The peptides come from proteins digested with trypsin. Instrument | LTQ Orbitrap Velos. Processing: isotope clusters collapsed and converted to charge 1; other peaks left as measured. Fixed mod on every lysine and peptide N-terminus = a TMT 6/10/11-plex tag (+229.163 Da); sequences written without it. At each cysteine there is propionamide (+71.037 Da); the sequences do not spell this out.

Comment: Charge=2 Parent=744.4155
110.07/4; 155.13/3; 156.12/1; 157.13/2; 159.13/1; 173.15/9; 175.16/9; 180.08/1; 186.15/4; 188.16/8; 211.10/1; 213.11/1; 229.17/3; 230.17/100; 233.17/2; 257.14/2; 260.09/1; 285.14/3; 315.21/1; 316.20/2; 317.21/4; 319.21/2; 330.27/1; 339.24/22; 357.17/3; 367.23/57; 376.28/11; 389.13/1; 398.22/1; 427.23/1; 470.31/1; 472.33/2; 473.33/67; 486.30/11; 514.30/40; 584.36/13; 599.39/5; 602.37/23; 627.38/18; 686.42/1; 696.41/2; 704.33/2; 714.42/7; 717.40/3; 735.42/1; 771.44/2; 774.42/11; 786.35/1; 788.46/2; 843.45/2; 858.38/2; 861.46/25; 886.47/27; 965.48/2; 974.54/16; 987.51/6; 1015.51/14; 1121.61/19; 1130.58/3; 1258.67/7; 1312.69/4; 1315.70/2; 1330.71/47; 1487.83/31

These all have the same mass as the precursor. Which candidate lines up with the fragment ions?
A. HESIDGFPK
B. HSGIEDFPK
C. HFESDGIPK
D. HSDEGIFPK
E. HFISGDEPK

Best fit: E
Ion matches (b and y): 5 for A, 6 for B, 7 for C, 5 for D and 15 for E.

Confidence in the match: very strong, 99%
Ion assignments: 110.07 = immonium H; 230.17 = cleaved tag; 260.09 = int SGD; 339.24 = a1; 367.23 = b1; 376.28 = y1; 389.13 = int SGDE; 473.33 = y2; 486.30 = a2; 514.30 = b2; 584.36 = y3-H2O; 599.39 = a3; 602.37 = y3; 627.38 = b3; 686.42 = a4; 696.41 = b4-H2O; 714.42 = b4; 717.40 = y4; 735.42 = precursor-H2O++; 771.44 = b5; 774.42 = y5; 843.45 = y6-H2O; 861.46 = y6; 886.47 = b6; 974.54 = y7; 987.51 = a7; 1015.51 = b7; 1121.61 = y8; 1487.83 = precursor